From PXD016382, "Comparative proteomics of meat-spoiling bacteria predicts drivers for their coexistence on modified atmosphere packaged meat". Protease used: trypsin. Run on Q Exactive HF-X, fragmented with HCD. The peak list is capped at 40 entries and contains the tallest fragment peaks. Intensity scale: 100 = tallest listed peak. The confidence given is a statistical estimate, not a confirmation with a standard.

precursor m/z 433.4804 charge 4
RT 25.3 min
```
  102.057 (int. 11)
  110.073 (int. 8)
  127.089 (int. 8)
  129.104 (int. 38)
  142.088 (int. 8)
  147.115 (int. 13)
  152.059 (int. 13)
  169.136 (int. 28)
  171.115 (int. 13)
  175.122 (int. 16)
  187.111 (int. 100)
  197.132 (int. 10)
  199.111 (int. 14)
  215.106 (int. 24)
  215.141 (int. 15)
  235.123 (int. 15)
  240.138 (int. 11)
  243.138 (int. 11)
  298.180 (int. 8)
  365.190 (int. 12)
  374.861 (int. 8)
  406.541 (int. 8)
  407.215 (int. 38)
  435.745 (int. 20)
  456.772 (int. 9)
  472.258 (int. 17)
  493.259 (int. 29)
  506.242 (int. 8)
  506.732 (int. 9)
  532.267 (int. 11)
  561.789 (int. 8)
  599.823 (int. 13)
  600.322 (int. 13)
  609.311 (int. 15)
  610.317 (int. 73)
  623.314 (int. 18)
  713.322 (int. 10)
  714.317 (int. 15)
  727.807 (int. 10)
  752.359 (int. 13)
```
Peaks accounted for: 175.122 -> y1 +R; 435.745 -> y7++; 493.259 -> y8++ +N[+0.9840]; 561.789 -> y9++ +H; 374.861 -> y9+++; 610.317 -> y10++ +P; 407.215 -> y10+++; 215.106 -> b2 +DV; 187.111 -> a2; 169.136 -> internal PV-CO; 171.115 -> internal TP-CO; 197.132 -> internal PV; 199.111 -> internal TP; 235.123 -> internal PH; 298.180 -> internal VTP; 110.073 -> imm H
Peptide call: DVTPVPHN[+0.9840]GC[+57.0215]RPPKR
Match confidence: 90%
Modifications: deamidation on N8 and carbamidomethylation on C10
Chemical formula: C73H119N25O22S
Theoretical neutral mass: 1729.8682 Da
Precursor mass error: +14.0 ppm
Explained intensity: 57%
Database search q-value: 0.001